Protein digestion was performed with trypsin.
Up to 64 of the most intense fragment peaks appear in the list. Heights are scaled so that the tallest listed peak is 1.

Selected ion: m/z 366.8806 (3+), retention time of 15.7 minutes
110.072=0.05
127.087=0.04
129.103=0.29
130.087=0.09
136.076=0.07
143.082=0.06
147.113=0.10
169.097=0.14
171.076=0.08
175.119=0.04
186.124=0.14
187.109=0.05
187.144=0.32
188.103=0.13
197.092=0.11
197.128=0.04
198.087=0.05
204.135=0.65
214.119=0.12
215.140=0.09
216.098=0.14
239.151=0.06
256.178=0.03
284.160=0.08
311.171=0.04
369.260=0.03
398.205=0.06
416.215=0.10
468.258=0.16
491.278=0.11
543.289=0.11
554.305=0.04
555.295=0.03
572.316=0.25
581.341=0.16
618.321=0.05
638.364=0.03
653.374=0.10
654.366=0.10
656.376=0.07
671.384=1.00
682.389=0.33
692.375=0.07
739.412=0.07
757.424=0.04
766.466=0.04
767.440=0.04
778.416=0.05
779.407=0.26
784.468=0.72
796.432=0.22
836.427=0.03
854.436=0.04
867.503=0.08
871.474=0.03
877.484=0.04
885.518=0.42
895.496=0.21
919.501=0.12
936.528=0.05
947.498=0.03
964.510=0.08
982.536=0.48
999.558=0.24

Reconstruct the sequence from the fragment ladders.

Neutral mass 1097.620 Da (precursor m/z 366.8806, 3+).

y series, C-terminal residue first, counted from water plus a proton (19.018):
y1 147.113: +128.095 = K
y2 204.135: +57.022 = G
y4 416.215: +212.080 = maybe D + P; order not shown
y5 572.316: +156.101 = R
y6 671.384: +99.068 = V
y7 784.468: +113.084 = L/I
y8 885.518: +101.050 = T
y9 999.558: +114.040 = N
Remainder from the last y ion to MH+: 99.07 = V

b ions, from the N-terminus, starting at a proton (1.007):
b2 214.119: +213.112 = maybe G + R, or N + V; order not shown
b? 895.496: +681.377 = residues not identified by this step
The whole peptide (MH+ - H2O) lies 185.12 above the last b ion, matching maybe G + K; order not shown

Sequence with mass gaps: VNTLVR<212.080>GK. L is written for L/I.

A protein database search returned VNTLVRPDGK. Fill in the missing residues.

The gap of 212.080 is PD, calculated 212.080.
Whole peptide: calculated 1097.619 Da, measured 1097.620.

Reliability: 99%
Fragment ions:
129.103 y1-H2O+
130.087 y1-NH3+
147.113 y1+
186.124 a2+
187.109 y2-NH3+
187.144 internal-TL-CO
188.103 internal-NT-CO
197.092 b2-NH3+
197.128 internal-TL-H2O
198.087 internal-NT-H2O
204.135 y2+
214.119 b2+
215.140 internal-TL
216.098 internal-NT
256.178 internal-VR
369.260 internal-LVR
398.205 y4-H2O+
416.215 y4+
468.258 internal-VRPD
491.278 y9-H2O++
554.305 y5-H2O+
555.295 y5-NH3+
572.316 y5+
653.374 y6-H2O+
671.384 y6+
766.466 y7-H2O+
767.440 y7-NH3+
784.468 y7+
867.503 y8-H2O+
877.484 b8-H2O+
885.518 y8+
895.496 b8+
982.536 y9-NH3+
999.558 y9+